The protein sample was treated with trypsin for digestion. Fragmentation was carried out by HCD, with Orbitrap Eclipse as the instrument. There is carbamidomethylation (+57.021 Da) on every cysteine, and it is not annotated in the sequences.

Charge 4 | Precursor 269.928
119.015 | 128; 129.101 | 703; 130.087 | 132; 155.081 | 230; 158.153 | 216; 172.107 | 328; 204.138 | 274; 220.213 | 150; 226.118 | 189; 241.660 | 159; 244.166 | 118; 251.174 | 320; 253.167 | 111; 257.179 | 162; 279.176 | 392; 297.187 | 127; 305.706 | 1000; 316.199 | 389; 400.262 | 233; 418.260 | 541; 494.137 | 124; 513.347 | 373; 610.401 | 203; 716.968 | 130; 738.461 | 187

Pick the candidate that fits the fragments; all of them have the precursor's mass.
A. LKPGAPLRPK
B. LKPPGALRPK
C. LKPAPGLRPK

A = LKPGAPLRPK.

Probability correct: 0.99
Identified fragments: y1-H2O 129.101 | y1-NH3 130.087 | PG internal 155.081 | y5+++ 204.138 | PGA internal 226.118 | y9++++ 241.660 | y2 244.166 | y4++ 257.179 | y8+++ 279.176 | y5-NH3++ 297.187 | y5++ 305.706 | y3 400.262 | y8++ 418.260 | y4 513.347 | y5 610.401 | y7 738.461